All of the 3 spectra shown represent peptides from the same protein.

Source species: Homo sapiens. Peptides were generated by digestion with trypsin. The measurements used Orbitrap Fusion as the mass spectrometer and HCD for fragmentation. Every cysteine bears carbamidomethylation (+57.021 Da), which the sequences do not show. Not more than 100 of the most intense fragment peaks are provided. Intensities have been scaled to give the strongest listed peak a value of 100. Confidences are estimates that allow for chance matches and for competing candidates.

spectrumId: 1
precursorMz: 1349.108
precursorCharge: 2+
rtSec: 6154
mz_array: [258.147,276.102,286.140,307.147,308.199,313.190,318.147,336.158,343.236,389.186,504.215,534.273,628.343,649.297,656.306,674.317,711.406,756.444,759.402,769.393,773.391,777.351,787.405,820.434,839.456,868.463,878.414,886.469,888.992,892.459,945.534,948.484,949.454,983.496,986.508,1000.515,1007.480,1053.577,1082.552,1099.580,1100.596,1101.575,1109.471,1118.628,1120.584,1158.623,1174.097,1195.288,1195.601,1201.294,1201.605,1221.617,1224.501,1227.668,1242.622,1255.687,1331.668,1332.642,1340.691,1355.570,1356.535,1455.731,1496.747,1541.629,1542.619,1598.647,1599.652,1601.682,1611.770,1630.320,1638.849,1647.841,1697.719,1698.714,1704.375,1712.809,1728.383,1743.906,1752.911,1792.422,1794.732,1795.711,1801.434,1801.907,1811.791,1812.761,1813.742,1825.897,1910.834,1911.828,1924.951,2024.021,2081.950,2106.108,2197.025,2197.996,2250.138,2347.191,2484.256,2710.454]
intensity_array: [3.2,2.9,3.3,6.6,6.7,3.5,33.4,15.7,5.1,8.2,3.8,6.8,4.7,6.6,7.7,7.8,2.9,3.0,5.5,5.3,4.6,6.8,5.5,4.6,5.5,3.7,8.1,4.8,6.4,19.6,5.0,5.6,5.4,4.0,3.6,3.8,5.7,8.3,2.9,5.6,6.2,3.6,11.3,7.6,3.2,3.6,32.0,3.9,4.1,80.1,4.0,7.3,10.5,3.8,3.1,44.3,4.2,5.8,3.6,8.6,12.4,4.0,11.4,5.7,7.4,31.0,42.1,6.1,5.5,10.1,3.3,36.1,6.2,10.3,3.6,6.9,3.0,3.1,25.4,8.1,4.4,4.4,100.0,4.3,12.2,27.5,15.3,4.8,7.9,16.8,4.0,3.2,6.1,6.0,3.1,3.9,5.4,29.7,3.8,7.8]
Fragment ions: 307.147 -> y2 +CK | 534.273 -> y4 +NL | 649.297 -> y5 +D | 777.351 -> y6 +Q | 878.414 -> y7 +T | 949.454 -> y8 +A | 1109.471 -> y9 +C | 1224.501 -> y10 +D | 1541.629 -> y12 +WM | 1598.647 -> y13 +G | 1697.719 -> y14 +V | 1910.834 -> y16 +VN | 258.147 -> b3 +LSG | 389.186 -> b4 +M | 674.317 -> b7 +LDG | 787.405 -> b8 +L | 886.469 -> b9 +V | 1000.515 -> b10 +N | 1099.580 -> b11 +V | 1794.732 -> y15-NH3 | 656.306 -> b7-H2O | 769.393 -> b8-H2O | 868.463 -> b9-H2O | 983.496 -> b10-NH3 | 1082.552 -> b11-NH3 | 1455.731 -> b14-H2O | 1599.652 -> y13 isotope | 1698.714 -> y14 isotope | 1911.828 -> y16 isotope
Top hit: LSGMLDGLVNVGWMDCATQDNLCK, probability 90%

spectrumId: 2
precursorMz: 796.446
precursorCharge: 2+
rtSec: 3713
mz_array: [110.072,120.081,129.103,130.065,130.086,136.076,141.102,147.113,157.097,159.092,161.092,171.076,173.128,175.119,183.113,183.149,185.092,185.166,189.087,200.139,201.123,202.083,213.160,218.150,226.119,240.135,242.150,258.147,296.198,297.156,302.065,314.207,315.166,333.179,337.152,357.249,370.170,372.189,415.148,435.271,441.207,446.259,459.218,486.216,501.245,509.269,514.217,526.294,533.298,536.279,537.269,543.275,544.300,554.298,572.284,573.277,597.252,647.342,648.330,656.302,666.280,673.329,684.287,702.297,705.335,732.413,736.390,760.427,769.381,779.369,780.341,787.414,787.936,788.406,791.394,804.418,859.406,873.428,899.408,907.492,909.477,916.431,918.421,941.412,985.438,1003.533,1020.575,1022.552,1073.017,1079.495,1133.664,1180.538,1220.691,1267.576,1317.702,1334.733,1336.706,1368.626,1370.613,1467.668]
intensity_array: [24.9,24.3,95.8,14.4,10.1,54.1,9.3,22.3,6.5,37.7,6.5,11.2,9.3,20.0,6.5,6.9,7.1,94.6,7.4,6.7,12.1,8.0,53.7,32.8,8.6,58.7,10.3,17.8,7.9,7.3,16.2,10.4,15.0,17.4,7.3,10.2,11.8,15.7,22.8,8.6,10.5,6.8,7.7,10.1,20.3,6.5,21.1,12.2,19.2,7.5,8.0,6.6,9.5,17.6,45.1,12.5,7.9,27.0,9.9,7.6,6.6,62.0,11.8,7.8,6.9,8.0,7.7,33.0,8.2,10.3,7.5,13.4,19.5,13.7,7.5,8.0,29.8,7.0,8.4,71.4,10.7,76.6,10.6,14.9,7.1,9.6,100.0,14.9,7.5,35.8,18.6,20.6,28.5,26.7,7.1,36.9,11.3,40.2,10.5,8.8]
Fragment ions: 147.113 -> y1 +K | 218.150 -> y2 +A | 333.179 -> y3 +D | 446.259 -> y4 +L | 533.298 -> y5 +S | 647.342 -> y6 +N | 760.427 -> y7 +L | 907.492 -> y8 +F | 1020.575 -> y9 +L | 1133.664 -> y10 +I | 1220.691 -> y11 +S | 1334.733 -> y12 +N | 258.147 -> b2 +EK | 372.189 -> b3 +N | 459.218 -> b4 +S | 129.103 -> y1-H2O | 130.086 -> y1-NH3 | 200.139 -> y2-H2O | 201.123 -> y2-NH3 | 315.166 -> y3-H2O | 1003.533 -> y9-NH3 | 1317.702 -> y12-NH3 | 240.135 -> b2-H2O | 441.207 -> b4-H2O | 554.298 -> b5-H2O | 787.936 -> prec-NH3++ | 296.198 -> internal-SIL-H2O | 314.207 -> internal-SIL | 120.081 -> imm. F
Top hit: EKNSILFLNSLDAK, probability 99%

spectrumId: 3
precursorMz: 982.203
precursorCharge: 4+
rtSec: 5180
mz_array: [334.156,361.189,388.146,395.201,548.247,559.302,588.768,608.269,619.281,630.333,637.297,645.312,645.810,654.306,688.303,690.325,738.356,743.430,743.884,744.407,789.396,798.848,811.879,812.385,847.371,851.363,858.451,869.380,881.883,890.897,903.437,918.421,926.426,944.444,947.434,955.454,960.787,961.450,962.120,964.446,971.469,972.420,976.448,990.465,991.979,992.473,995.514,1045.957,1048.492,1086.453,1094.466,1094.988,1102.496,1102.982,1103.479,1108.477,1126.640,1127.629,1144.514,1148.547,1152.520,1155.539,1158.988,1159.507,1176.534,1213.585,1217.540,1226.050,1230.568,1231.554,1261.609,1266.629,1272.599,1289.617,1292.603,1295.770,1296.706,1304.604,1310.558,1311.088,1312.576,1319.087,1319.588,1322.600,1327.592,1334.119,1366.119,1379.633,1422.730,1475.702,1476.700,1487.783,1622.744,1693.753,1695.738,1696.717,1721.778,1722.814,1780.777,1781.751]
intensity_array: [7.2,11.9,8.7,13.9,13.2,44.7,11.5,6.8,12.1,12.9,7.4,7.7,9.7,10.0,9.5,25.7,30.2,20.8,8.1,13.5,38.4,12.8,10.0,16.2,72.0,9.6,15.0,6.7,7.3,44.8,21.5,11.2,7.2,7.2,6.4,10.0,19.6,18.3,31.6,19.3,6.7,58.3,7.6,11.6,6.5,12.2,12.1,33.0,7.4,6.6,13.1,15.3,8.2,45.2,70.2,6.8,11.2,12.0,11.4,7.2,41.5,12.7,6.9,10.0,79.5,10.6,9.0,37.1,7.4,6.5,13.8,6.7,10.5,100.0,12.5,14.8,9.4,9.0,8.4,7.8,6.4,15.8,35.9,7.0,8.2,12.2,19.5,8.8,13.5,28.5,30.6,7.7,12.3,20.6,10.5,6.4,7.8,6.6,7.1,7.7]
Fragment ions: 559.302 -> y4 | 630.333 -> y5 +A | 743.430 -> y6 +L | 858.451 -> y7 +D | 995.514 -> y8 +H | 1155.539 -> y9 +C | 1292.603 -> y10 +H | 1379.633 -> y11 +S | 798.848 -> y13++ +GC | 1693.753 -> y14 +P | 847.371 -> y14++ | 1780.777 -> y15 +S | 890.897 -> y15++ | 972.420 -> y16++ +Y | 1045.957 -> y17++ +F | 1102.982 -> y18++ +N | 1152.520 -> y19++ +V | 1226.050 -> y20++ +F | 1319.087 -> y21++ +W | 548.247 -> b4 | 619.281 -> b5 +A | 690.325 -> b6 +A | 789.396 -> b7 +V | 395.201 -> b7++ | 903.437 -> b8 +N | 990.465 -> b9 +S | 1176.534 -> b11 +GE | 588.768 -> b11++ | 1289.617 -> b12 +L | 645.312 -> b12++ | 1475.702 -> b13 +W | 738.356 -> b13++ | 1622.744 -> b14 +F | 811.879 -> b14++ | 991.979 -> b17++ +VNF | 881.883 -> y15-H2O++ | 1094.466 -> y18-NH3++ | 1217.540 -> y20-NH3++ | 1310.558 -> y21-NH3++ | 1159.507 -> b11-NH3 | 1272.599 -> b12-NH3 | 334.156 -> internal-WF | 361.189 -> internal-FVN | 388.146 -> internal-NSGE | 645.810 -> b12++ isotope | 812.385 -> b14++ isotope | 992.473 -> b17++ isotope | 1103.479 -> y18++ isotope | 1319.588 -> y21++ isotope | 1476.700 -> b13 isotope
Top hit: REFDAAVNSGELWFVNFYSPGCSHCHDLAPTWR, probability 99%

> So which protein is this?
DnaJ homolog subfamily C member 10 (DNAJC10, Q8IXB1).

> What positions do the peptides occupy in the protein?
REFDAAVNSGELWFVNFYSPGCSHCHDLAPTWR (137-169), LSGMLDGLVNVGWMDCATQDNLCK (279-302), EKNSILFLNSLDAK (324-337).

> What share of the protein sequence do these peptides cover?
9% of the sequence (71 out of 793 residues).